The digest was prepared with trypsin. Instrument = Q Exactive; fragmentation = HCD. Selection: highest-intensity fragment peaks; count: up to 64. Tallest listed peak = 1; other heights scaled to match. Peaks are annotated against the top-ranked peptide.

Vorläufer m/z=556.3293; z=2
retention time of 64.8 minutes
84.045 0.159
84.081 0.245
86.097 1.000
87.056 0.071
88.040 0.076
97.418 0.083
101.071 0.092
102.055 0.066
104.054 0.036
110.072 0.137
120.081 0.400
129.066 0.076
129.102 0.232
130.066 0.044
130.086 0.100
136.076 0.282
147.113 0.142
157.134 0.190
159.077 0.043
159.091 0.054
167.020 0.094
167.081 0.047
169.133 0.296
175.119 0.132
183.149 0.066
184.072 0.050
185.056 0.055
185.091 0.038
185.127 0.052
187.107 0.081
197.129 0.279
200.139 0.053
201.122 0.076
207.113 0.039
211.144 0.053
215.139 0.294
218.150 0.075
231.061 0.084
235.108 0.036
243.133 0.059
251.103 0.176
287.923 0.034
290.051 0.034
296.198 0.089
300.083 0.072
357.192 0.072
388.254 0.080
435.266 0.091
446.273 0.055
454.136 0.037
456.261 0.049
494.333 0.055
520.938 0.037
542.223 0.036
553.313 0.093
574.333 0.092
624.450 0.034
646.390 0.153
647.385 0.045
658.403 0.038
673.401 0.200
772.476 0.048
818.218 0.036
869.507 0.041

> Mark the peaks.
86.097 L/I immonium, 215.139 a2, 84.081 K-17 immonium, 129.102 y1-18, 673.401 y6, 84.045 E-18 immonium, 147.113 y1, 130.086 y1-17, 553.313 internal PVVWA, 574.333 y5, 435.266 y8(2+), 296.198 internal PVV, 388.254 y4, 201.122 y2-17, 218.150 y2, 357.192 internal VWA, 102.055 a1, 243.133 b2, 159.091 W immonium, 200.139 y2-18, 456.261 internal VVWA, 772.476 y7

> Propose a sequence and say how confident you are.
EIPVVWAVAK
Conf.: 99%

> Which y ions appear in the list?
y1, y2, y4, y5, y6, y7 and y8.

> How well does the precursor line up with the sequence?
That is an error of +0.3 ppm, since the calculated m/z is 556.3291.

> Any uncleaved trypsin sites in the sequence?
There are none.